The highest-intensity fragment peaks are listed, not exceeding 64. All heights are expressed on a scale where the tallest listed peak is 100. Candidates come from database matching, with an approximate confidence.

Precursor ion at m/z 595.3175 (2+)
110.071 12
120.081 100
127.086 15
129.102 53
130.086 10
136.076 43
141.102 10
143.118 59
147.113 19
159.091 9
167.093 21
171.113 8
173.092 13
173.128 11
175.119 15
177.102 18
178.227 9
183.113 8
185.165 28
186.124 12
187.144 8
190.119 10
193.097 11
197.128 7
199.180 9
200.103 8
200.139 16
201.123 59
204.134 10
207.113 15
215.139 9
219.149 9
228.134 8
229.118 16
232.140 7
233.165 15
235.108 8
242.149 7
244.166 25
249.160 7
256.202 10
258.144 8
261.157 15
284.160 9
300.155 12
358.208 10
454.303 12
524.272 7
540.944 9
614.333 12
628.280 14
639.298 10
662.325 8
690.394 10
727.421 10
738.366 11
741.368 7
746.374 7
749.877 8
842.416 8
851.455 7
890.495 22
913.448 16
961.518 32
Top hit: DIAYLC(cam)PLPK
Confidence: almost certain
Modified residues: carbamidomethylation on C6 | Formula: C55H88N12O15S | Calculated mass: 1188.6213 Da | Bonds covered: 7 of 9 | Measured neutral mass: 1188.620 Da
Matched peaks: a2 201.123, y1-H2O 129.102, immonium Y 136.076, y8 961.518, y2 244.166, y1 147.113, b2 229.118, b3 300.155, y4 454.303, y5 614.333, y6 727.421, y1-NH3 130.086

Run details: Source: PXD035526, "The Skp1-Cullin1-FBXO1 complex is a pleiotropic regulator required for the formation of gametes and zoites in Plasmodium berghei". Sample: Plasmodium berghei anka. Sample conditions: strain: ANKA; extract: anti-HA co-immunoprecipitation.